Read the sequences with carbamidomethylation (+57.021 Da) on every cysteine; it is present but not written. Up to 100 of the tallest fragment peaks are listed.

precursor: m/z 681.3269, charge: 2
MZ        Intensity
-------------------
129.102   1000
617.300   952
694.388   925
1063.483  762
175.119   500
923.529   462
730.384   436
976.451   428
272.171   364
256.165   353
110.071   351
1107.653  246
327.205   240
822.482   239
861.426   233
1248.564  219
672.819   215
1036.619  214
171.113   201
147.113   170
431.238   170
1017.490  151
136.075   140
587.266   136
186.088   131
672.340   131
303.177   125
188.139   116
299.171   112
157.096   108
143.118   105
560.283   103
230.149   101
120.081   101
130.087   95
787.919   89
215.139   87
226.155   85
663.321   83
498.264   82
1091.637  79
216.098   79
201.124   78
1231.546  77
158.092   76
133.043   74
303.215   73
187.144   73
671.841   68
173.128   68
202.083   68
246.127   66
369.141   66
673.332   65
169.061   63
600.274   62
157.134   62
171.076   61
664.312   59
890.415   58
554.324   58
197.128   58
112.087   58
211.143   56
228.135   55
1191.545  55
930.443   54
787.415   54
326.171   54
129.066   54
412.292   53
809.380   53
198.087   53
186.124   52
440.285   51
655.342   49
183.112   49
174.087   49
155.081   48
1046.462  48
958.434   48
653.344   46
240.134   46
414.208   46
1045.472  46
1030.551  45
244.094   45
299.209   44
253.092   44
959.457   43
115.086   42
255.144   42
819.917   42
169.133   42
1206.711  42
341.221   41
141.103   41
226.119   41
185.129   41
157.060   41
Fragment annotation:
- y1, 175.12
- y3, 303.18
- y4, 431.24
- y5, 560.28
- y6, 617.30
- y7, 730.38
- y8, 861.43
- y9, 976.45
- y10, 1063.48
- y11, 1191.55
- y12, 1248.56
- b2, 171.11
- b3, 299.17
- y1-NH3, 158.09
- y4-NH3, 414.21
- y6-NH3, 600.27
- y9-H2O, 958.43
- y10-H2O, 1045.47
- y10-NH3, 1046.46
- y11-H2O^2, 587.27
- y12-NH3, 1231.55
- a2, 143.12
- parent-NH3^2, 672.82
- imm. R-NH3, 112.09
Proposed peptides:
1) LGQSS(+27.99)MLGEQGAR | 90%
PTMs: formylation on S5; Molecular formula: C54H92N18O21S; Precursor error: -0.9 ppm; Matched intensity: 37%; Bonds covered: 11 of 12; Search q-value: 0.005; Species: Homo sapiens; Order taken from the database: G11-A12

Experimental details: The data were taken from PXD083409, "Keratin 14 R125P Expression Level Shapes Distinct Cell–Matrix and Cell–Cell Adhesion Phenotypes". Sample source (organism): Homo sapiens. Conditions of this sample: material: integrin adhesion complexes from keratinocytes; time: 72 h culture; extract: DTBP-crosslinked integrin adhesion complex isolation, in-gel trypsin digestion. For digestion, trypsin was used. Spectra were acquired on Q Exactive HF.